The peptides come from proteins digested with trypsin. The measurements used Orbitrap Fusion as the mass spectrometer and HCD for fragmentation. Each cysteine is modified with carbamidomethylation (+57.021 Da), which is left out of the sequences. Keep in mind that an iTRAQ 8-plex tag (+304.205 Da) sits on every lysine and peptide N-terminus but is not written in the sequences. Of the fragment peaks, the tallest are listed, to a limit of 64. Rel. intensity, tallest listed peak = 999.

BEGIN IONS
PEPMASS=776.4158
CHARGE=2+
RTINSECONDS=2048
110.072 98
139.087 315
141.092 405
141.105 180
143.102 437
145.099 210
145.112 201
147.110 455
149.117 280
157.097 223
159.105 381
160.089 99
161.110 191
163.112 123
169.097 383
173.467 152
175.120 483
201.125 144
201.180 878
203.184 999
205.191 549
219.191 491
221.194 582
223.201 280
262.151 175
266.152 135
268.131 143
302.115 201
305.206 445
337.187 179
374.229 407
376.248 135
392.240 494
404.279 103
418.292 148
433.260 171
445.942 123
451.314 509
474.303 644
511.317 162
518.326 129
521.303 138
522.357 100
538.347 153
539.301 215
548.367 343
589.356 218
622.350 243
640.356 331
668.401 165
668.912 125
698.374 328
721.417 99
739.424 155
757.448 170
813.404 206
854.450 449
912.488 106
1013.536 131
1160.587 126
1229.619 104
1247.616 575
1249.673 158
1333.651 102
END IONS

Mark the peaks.
y_1 = 451.314; y_2 = 538.347; y_3 = 698.374; y_4 = 813.404; y_7 = 1160.587; b_1 = 392.240; b_3 = 640.356; b_4 = 739.424; b_5 = 854.450; b_2-H2O = 521.303; b_3-H2O = 622.350; b_4-H2O = 721.417; a_2 = 511.317

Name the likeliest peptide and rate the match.
SFTVDCSK
Estimated probability: 0.99
Runners-up: none close

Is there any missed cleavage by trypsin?
No.

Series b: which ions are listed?
b1, b3, b4 and b5.